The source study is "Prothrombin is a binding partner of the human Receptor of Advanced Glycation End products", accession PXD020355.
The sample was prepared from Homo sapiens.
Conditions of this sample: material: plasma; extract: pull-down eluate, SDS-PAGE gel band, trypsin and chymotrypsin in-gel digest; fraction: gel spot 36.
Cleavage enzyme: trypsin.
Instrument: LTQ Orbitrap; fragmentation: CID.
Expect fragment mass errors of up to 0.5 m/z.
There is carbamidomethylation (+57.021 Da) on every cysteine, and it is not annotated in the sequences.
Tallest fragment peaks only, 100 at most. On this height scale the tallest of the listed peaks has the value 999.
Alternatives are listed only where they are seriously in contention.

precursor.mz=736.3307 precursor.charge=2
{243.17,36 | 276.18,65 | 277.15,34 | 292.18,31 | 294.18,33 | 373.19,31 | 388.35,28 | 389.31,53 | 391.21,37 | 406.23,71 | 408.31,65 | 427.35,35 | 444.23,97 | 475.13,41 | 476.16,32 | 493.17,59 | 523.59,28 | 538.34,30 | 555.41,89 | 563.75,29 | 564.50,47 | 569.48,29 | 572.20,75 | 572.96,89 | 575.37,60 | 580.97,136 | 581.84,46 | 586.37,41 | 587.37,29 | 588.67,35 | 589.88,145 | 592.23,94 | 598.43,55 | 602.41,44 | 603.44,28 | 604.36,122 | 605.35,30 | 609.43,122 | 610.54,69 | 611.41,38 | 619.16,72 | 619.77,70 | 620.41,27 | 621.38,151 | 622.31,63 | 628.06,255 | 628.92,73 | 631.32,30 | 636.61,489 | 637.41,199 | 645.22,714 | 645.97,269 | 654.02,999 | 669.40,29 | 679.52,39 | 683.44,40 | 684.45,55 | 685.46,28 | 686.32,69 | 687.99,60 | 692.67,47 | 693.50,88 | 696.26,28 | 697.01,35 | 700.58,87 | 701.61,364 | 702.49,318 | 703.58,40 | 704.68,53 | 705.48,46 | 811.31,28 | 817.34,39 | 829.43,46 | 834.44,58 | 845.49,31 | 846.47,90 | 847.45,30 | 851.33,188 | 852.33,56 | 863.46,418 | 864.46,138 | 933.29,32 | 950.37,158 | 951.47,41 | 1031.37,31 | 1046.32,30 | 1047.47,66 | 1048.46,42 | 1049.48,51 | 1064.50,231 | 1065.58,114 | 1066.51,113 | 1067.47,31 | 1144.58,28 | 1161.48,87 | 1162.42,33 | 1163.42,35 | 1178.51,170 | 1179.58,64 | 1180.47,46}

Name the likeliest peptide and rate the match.
KYNSQNQSNNQF - high, 99%

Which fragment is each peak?
y2-H2O	276.18
b2	292.18
y2	294.18
b3-NH3	389.31
y3-NH3	391.21
b3	406.23
y3	408.31
b10++	589.88
y5-NH3	592.23
b5-NH3	604.36
b5-NH3 13C	605.35
y5	609.43
b5	621.38
b5 13C	622.31
b11++	654.02
b7-H2O	845.49
b7-NH3	846.47
b7-NH3 13C	847.45
y7	851.33
y7 13C	852.33
b7	863.46
b7 13C	864.46
b8	950.37
b8 13C	951.47
b9-NH3	1047.47
y9-NH3	1049.48
b9	1064.50
b9 13C	1065.58
y9	1066.51
y9 13C	1067.47
b10-NH3	1161.48
b10-NH3 13C	1162.42
b10	1178.51
b10 13C	1179.58

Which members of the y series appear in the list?
y2, y3, y5, y7 and y9.